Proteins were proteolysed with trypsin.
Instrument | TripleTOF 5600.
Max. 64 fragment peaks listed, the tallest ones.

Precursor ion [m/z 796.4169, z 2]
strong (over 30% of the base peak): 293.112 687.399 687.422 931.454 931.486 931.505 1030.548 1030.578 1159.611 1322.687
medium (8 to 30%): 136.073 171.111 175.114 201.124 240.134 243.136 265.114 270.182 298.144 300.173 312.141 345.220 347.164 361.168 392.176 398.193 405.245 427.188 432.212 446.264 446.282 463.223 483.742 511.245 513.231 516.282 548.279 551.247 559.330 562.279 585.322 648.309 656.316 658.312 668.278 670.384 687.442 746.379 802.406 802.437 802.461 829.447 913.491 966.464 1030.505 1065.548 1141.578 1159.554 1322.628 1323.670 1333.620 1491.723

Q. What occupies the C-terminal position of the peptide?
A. R (arginine).

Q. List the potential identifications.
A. LGVYEVEDQITAVR
Chance of being right: 99%

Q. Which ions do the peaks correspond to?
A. 136.073: Imm-Y | 171.111: b2 | 270.182: b3 | 345.220: y3 | 446.264: y4 | 562.279: b5 | 670.384: y6-NH3 | 687.422: y6 | 802.437: y7 | 913.491: y8-H2O | 931.486: y8 | 1030.548: y9 | 1141.578: y10-H2O | 1159.611: y10 | 1322.628: y11

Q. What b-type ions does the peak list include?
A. b2, b3 and b5.